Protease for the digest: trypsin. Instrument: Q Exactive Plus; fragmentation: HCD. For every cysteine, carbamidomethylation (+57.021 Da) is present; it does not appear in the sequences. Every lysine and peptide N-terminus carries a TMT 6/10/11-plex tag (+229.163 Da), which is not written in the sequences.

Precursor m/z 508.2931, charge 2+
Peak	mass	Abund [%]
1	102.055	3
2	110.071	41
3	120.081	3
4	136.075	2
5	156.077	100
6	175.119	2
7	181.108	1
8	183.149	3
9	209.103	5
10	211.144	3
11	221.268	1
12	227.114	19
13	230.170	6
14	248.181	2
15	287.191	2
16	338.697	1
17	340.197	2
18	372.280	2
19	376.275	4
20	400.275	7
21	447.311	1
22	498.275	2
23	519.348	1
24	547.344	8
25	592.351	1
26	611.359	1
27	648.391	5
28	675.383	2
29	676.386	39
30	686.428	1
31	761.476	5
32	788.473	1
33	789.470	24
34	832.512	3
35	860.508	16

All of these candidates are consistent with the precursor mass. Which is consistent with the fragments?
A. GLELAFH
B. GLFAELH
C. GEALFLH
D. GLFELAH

(D)
b and y ions matched to peaks: 4 for A, 5 for B, 3 for C and 9 for D.

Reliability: very high, 99%
Labelled peaks:
m/z 156.077: y1
m/z 227.114: y2
m/z 340.197: y3
m/z 287.191: b1
m/z 400.275: b2
m/z 547.344: b3
m/z 676.386: b4
m/z 789.470: b5
m/z 860.508: b6
m/z 209.103: y2-H2O
m/z 372.280: a2
m/z 519.348: a3
m/z 648.391: a4
m/z 761.476: a5
m/z 832.512: a6
m/z 102.055: imm(E)
m/z 110.071: imm(H)
m/z 120.081: imm(F)
m/z 230.170: whole tag